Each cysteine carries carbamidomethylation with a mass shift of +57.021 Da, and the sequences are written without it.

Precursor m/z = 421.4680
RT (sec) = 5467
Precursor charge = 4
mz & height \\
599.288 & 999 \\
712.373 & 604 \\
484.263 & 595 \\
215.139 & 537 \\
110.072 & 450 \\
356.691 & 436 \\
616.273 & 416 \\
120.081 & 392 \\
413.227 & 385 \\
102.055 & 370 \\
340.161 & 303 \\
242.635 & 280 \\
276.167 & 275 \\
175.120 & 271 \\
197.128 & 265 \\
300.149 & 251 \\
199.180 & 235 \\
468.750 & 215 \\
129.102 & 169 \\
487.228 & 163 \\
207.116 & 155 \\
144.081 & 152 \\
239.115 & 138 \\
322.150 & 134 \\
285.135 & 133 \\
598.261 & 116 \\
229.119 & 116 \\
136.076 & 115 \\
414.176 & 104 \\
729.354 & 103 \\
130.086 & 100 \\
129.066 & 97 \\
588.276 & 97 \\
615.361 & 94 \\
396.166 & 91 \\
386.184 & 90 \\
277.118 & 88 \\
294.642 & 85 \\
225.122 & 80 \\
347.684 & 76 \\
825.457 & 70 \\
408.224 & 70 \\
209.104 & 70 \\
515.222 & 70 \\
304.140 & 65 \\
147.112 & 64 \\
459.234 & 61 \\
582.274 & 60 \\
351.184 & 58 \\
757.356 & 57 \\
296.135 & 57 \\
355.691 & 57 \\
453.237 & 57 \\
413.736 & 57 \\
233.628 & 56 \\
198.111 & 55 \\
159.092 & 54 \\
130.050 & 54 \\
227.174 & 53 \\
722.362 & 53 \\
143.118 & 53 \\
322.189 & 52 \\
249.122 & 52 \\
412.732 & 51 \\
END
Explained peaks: [(175.12, "y_1 +R"), (276.17, "y_2 +T"), (413.23, "y_3 +H"), (207.12, "y_3++"), (484.26, "y_4 +A"), (242.64, "y_4++"), (599.29, "y_5 +D"), (300.15, "y_5++"), (712.37, "y_6 +L"), (356.69, "y_6++"), (825.46, "y_7 +I"), (340.16, "b_3 +TTH"), (487.23, "b_4 +F"), (616.27, "b_5 +E"), (729.35, "b_6 +I"), (198.11, "y_3-H2O++"), (233.63, "y_4-H2O++"), (347.68, "y_6-H2O++"), (468.75, "y_8-H2O++"), (322.15, "b_3-H2O"), (598.26, "b_5-H2O"), (459.23, "a_4"), (588.28, "a_5"), (199.18, "IL-CO internal"), (209.10, "AH internal"), (227.17, "IL internal"), (229.12, "LD internal"), (239.12, "TH internal"), (249.12, "FE-CO internal"), (277.12, "FE internal"), (285.14, "HF internal"), (386.18, "THF internal"), (396.17, "HFE-H2O internal"), (414.18, "HFE internal"), (515.22, "THFE internal"), (102.06, "imm E"), (110.07, "imm H"), (120.08, "imm F")]
Ranked matches: {"TTHFEIEILDAHTR": 0.99}
Modified residues: none; Calculated mass: 1681.8424 Da; Backbone bonds with an ion: 11 of 13; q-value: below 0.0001; Protein match: Trans-2,3-enoyl-CoA reductase-like (Tecrl, Q8BFZ1); Taxon: Mus musculus; Precursor neutral mass: 1681.843 Da

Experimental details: In terms of species, the sample is from Mus musculus. Sample details: genotype: wild type; material: heart; extract: integral membrane fraction (carbonate-extracted); time: adult. The protein sample was treated with trypsin for digestion.